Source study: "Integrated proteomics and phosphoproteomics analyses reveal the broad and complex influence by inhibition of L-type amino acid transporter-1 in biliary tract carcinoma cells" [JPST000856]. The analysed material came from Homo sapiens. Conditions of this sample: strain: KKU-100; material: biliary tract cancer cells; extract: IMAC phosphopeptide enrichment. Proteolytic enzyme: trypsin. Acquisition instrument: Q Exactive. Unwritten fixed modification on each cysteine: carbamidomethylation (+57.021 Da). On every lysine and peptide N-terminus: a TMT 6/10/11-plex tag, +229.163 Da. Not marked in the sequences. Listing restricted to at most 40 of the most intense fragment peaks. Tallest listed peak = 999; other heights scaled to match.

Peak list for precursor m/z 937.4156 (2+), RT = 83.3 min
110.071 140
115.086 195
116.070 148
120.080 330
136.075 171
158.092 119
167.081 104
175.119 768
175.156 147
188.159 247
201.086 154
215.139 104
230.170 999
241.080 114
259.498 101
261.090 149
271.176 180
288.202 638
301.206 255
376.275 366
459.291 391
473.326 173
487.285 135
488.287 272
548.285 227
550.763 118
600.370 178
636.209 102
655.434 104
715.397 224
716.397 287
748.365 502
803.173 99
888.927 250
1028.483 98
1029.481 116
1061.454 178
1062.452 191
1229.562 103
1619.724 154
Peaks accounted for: no assignments
Peptide: unassigned
Observed mass: 1872.817 Da